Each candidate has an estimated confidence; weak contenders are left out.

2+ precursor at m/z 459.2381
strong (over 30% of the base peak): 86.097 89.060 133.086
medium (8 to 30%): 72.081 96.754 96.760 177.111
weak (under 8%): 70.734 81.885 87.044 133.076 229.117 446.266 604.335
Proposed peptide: LDDQALSR
Certainty: probable
Lower-ranked matches: none
PTMs: none
Error: +0.3 ppm
Intensity explained: 16%
Bonds covered: 2 of 7
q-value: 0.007
Order not fixed by the main ion series: L1-D2, D3-Q4, A5-R8
Ion assignments: 446.266 y(4); 229.117 b(2); 86.097 imm L/I

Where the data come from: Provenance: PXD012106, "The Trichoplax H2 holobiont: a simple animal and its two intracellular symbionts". Sample source (organism): Trichoplax sp. H2. Sample details: material: whole animals. Digestion was done with trypsin. Run on Q Exactive, fragmented with HCD.